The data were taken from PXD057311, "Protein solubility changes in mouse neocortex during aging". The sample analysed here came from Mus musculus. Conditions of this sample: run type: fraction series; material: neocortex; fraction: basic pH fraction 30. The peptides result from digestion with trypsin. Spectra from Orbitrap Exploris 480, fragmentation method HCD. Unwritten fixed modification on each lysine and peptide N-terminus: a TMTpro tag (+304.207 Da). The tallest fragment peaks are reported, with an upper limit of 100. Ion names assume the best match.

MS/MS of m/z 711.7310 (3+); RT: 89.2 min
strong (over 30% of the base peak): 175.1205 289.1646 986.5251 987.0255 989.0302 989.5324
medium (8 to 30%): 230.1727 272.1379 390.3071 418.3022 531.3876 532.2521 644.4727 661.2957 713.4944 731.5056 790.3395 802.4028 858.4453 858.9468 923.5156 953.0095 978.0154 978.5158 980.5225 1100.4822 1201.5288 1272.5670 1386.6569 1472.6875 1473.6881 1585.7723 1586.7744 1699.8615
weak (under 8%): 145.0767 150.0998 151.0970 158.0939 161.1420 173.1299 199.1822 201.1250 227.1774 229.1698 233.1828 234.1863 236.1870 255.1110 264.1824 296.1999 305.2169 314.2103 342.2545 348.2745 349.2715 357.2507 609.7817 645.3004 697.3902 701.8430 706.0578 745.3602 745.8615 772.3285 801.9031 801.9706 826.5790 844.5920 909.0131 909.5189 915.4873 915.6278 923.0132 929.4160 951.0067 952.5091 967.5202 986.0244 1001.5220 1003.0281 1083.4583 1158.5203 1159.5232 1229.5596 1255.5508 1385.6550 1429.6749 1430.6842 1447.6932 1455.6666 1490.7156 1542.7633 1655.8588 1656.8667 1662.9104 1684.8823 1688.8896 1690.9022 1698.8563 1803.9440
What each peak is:
158.0939,y1-NH3
173.1299,internal-IS-CO
175.1205,y1
199.1822,internal-LI-CO
201.1250,internal-IS
227.1774,internal-LI
272.1379,y2-NH3
289.1646,y2
296.1999,internal-LIS-H2O
305.2169,cleaved tag
314.2103,internal-LIS
390.3071,a1
418.3022,b1
531.3876,b2
532.2521,y5
609.7817,y11^2
644.4727,b3
645.3004,y12^2
661.2957,y6
701.8430,y13^2
706.0578,p-NH3^3
713.4944,b4-H2O
731.5056,b4
745.3602,y14^2
745.8615,y14^2 isotope
772.3285,y7-H2O
790.3395,y7
801.9031,y15^2
802.4028,y15^2 isotope
826.5790,b5-H2O
844.5920,b5
858.4453,y16^2
858.9468,y16^2 isotope
915.6278,b6
923.0132,b15^2
923.5156,b15^2 isotope
929.4160,y8-NH3
1100.4822,y10-NH3
1201.5288,y11-NH3
1272.5670,y12-NH3
1385.6550,y13-NH3
1386.6569,y13-NH3 isotope
1472.6875,y14-NH3
1473.6881,y14-NH3 isotope
1585.7723,y15-NH3
1586.7744,y15-NH3 isotope
1698.8563,y16-NH3
1699.8615,y16-NH3 isotope
Possible sequences:
  ILISLATGNREEGGENR | 0.99
PTMs: only the fixed ones | Elemental formula: C83[13C]7H154N26[15N]2O31 | Calculated mass: 2132.1510 Da | Explained intensity: 53% | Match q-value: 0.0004 | Observed mass: 2132.171 Da | Stretches of unproven order: T7-R10, G13-E15